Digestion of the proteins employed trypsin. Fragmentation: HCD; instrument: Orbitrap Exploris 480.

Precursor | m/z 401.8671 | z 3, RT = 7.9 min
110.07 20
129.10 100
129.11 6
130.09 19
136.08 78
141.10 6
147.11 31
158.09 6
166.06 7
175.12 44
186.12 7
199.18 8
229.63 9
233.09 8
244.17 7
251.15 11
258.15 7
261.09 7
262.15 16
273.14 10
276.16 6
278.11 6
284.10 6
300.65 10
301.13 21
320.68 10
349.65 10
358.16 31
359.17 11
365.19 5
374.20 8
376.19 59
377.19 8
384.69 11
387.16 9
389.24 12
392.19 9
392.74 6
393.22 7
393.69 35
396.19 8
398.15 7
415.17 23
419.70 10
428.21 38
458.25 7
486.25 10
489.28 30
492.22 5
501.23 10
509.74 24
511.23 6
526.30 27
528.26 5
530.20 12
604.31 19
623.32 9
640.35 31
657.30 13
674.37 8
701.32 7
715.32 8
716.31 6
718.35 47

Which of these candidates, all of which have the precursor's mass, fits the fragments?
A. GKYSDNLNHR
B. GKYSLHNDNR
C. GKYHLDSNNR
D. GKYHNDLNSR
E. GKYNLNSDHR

Best fit: D

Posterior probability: 99%
Fragment matches: y1 +R 175.12; y2 +S 262.15; y3 +N 376.19; y4 +L 489.28; y5 +D 604.31; y6 +N 718.35; y7++ +H 428.21; y8++ +Y 509.74; b2 +GK 186.12; b4 +YH 486.25; b5++ +N 300.65; b6 +D 715.32; b6++ 358.16; y1-NH3 158.09; y3-NH3 359.17; y6-NH3 701.32; y7-NH3++ 419.70; b6-NH3++ 349.65; a4 458.25; p-NH3+++ 396.19; internal YH-CO 273.14; internal YH 301.13; internal YHN 415.17; internal YHND 530.20; Imm-H 110.07; Imm-R 129.11; Imm-Y 136.08